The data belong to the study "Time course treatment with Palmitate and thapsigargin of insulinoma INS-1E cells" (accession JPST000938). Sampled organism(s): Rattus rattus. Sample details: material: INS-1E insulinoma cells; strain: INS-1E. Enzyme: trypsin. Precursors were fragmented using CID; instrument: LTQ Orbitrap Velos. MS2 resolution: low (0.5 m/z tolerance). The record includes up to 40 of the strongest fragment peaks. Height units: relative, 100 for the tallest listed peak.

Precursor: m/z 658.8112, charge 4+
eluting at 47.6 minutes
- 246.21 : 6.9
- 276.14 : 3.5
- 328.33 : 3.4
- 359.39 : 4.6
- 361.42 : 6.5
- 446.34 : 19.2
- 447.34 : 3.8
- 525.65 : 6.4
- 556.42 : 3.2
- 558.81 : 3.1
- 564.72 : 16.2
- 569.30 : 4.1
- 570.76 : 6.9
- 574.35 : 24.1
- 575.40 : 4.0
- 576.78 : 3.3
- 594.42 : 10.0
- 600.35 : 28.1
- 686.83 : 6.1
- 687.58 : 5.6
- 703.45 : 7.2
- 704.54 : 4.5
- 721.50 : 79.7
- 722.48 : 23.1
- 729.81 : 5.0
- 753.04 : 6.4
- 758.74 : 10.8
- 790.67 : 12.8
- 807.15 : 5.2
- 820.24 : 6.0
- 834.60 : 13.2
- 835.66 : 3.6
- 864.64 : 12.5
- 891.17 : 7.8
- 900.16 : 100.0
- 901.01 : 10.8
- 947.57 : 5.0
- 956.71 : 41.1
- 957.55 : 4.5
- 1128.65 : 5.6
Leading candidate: [+304.2054]-SGTAHEYSSC[+57.0215]P[+15.9949]DDAIFQSLAR 0.70
Measured neutral mass: 2631.216 Da
Peak identities: 246.21: y2, 359.39: y3, 361.42: y6++, 446.34: y4, 447.34: y4 M+1, 556.42: y5-H2O, 569.30: b8++, 574.35: y5, 575.40: y5 M+1, 703.45: y6-H2O, 721.50: y6, 722.48: y6 M+1, 807.15: b12++, 834.60: y7, 835.66: y7 M+1, 864.64: b13++ or y15-H2O++, 900.16: b14++, 947.57: b15-H2O++, 956.71: b15++, 1128.65: b18-H2O++